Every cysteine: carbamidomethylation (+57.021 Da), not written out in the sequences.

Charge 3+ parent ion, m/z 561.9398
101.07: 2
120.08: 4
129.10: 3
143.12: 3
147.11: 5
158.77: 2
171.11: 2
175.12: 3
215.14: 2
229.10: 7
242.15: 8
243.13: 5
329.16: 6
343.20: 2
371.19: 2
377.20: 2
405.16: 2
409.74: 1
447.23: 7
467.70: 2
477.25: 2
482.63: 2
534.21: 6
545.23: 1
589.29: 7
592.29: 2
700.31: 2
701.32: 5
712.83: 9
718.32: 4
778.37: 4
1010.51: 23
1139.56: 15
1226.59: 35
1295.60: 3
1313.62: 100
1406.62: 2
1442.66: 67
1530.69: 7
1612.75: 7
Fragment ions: 175.12 [y1 +R]; 477.25 [y10++]; 1010.51 [y11 +G]; 1139.56 [y12 +E]; 1226.59 [y13 +S]; 1313.62 [y14 +S]; 1442.66 [y15 +E]; 778.37 [y16++ +L]; 1612.75 [y17 +G]; 242.15 [b3 +AGL]; 371.19 [b4 +E]; 1295.60 [y14-H2O]; 712.83 [y15-H2O++]; 101.07 [a2]; 343.20 [a4]; 143.12 [internal-GL-CO]; 171.11 [internal-GL]; 215.14 [internal-LE-CO]; 243.13 [internal-LE]
Best match: AGLESSEGGGGPERPGAR, 0.99
Modified residues: none
Theoretical neutral mass: 1682.7972 Da
Share of listed intensity explained: 79%
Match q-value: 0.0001
Protein: Stearoyl-CoA desaturase 5 (SCD5, Q86SK9)
Species: Homo sapiens
Neutral mass: 1682.798 Da

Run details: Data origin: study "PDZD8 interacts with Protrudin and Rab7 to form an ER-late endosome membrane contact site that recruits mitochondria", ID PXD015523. The sample comes from Homo sapiens. The sample: strain: HCT116; material: cells; treatment: DSP crosslinking; extract: immunoprecipitation, on-bead tryptic digest. The peptides result from digestion with trypsin. The peptides were measured on Q Exactive Plus. Fragments with a clear isotope pattern were recalculated as singly charged ions.